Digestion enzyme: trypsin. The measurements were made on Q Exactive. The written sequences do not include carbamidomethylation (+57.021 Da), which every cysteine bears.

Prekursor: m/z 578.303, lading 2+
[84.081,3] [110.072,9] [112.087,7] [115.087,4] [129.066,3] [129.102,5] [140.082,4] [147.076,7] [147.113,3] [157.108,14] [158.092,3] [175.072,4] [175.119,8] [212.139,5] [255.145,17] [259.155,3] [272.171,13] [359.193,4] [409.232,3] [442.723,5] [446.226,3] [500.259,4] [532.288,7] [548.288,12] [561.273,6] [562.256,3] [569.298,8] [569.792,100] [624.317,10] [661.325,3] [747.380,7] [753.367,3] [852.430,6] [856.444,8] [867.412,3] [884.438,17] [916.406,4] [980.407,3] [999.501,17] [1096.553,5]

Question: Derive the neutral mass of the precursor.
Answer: 1154.591 Da, which is the difference m/z − 1.00728 multiplied by 2.

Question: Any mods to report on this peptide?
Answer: None to report.

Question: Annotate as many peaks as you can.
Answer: y1 = 175.119; y2 = 272.171; y3 = 409.232; y5 = 624.317; y6 = 753.367; y7 = 852.430; y8 = 999.501; y8²⁺ = 500.259; b4 = 532.288; b6 = 747.380; b7 = 884.438; b7²⁺ = 442.723; y1-H2O = 157.108; y1-NH3 = 158.092; y2-NH3 = 255.145; b7-NH3 = 867.412; a7 = 856.444; precursor-H2O²⁺ = 569.298; precursor-NH3²⁺ = 569.792; imm. H = 110.072; imm. R-NH3 = 112.087

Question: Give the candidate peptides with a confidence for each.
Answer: RFVESQHPR - 0.99

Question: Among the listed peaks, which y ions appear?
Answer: y1, y2, y3, y5, y6, y7 and y8.

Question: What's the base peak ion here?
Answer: m/z 569.792 is precursor-NH3²⁺: the whole peptide after loss of ammonia.

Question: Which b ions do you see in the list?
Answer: b4, b6 and b7.